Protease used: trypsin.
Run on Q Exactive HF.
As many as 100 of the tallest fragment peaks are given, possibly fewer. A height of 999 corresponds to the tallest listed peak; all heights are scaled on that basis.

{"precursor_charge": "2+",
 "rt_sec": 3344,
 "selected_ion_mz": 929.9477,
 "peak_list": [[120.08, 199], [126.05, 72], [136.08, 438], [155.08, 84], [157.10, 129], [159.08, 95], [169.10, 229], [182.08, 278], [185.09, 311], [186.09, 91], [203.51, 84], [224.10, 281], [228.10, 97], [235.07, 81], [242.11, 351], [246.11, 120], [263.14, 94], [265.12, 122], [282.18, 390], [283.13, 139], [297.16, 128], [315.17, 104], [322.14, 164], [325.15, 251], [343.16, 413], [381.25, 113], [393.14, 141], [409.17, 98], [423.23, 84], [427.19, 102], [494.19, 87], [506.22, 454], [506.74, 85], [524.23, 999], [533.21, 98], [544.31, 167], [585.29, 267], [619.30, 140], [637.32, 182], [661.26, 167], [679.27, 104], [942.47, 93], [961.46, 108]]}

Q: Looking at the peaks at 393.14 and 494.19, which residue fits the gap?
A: The spacing comes out at 101.05. That corresponds to threonine (T), residue mass 101.05.

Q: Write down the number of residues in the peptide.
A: Peptide length = 18 residues.

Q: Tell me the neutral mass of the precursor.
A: Evaluating 2 × (m/z − 1.00728) gives 1857.881 Da.

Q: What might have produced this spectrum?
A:
* SM[+15.9949]GTTGQPAIVYLPSGTY | high, 99%

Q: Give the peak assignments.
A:
136.08  Imm-Y
157.10  internal-PS-CO
159.08  internal-GT
169.10  internal-PA
182.08  y1
185.09  internal-PS
186.09  internal-GQ
224.10  internal-PSG-H2O
228.10  b3-CH4SO
235.07  b2
242.11  internal-PSG
246.11  internal-SGT
263.14  internal-VY
265.12  y2-H2O
282.18  internal-PAI
283.13  y2
297.16  internal-QPA
322.14  y3-H2O
343.16  internal-PSGT
381.25  internal-PAIV
393.14  b4
409.17  y4-H2O
494.19  b5
506.22  y5-H2O
524.23  y5
533.21  b6-H2O
544.31  internal-PAIVY
637.32  y6
661.26  b7-H2O
679.27  b7

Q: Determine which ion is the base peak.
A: m/z 524.23 is assigned as y5, that is, the last 5 residues (PSGTY), charge 1+.

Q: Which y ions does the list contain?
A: y1, y2, y5 and y6.

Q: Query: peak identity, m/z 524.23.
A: m/z 524.23 corresponds to y5, i.e. the last 5 residues (PSGTY), charge 1+.

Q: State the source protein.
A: Rhamnogalacturonase A/B/Epimerase-like pectate lyase domain-containing protein (Aud_003060, A0A8E0QPP0, Aspergillus udagawae), residues 150 to 167 (shared; other genes: 6).